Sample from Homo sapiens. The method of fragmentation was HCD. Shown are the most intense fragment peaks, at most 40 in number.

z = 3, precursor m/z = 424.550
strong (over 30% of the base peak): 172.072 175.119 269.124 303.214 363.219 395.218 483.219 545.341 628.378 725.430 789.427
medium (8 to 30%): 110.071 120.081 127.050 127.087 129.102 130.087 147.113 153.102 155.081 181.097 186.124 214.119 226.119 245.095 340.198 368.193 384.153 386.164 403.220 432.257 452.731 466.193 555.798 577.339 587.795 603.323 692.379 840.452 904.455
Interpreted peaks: y1 175.119 | y2 303.214 | y3 432.257 | y4 545.341 | y5 692.379 | y6 789.427 | y6++ 395.218 | y7 904.455 | y7++ 452.731 | y10++ 587.795 | b2 155.081 | b3 269.124 | b4 368.193 | b5 483.219 | y5-CH4SO 628.378 | y6-CH4SO 725.430 | y6-CH4SO++ 363.219 | y7-CH4SO 840.452 | y10-CH4SO++ 555.798 | b5-NH3 466.193 | a2 127.087 | a4 340.198 | p-CH4SO+++ 403.220 | internal GN 172.072 | internal NV-CO 186.124 | internal NV 214.119 | internal PM(ox) 245.095 | internal GNVD 386.164
Assignment: PGNVDPM(ox)LEKR, 0.99
Modified residues: oxidation on M7; Elemental formula: C53H90N16O18S; Theoretical neutral mass: 1270.6340 Da; Explained intensity: 85%; Source protein: CMP-N-acetylneuraminate-beta-galactosamide-alpha-2,3-sialyltransferase 1 (ST3GAL1, Q11201); Residues: 125-135